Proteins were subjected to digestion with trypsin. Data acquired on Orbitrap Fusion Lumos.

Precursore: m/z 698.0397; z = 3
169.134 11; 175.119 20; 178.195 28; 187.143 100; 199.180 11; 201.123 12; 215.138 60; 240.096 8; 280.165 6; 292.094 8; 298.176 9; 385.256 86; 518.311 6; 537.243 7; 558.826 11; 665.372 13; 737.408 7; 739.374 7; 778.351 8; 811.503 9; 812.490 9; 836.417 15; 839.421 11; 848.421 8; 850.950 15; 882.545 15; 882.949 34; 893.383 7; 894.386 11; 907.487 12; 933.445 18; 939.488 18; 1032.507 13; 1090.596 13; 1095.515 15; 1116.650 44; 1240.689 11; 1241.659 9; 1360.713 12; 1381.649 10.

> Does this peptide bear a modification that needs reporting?
Yes. Mods: oxidation on M6.

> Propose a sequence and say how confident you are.
TLISGM[Oxidation]IDEPHAIVVDPLR
P(correct): 99%
Close rivals: -

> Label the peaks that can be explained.
175.119 (y1+), 187.143 (a2+), 201.123 (int(IS)), 215.138 (b2+), 292.094 (int(SGM[Oxidation])), 385.256 (y3+), 518.311 (int(PHAIV)), 558.826 (y10++), 737.408 (y13++), 811.503 (y7+), 839.421 (y15++), 850.950 (y16-CH4SO++), 882.545 (y8+), 882.949 (y16++), 907.487 (y17-CH4SO++), 939.488 (y17++), 1116.650 (y10+), 1360.713 (y12+)

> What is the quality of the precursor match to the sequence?
Expected m/z 698.0418; deviation -2.9 ppm.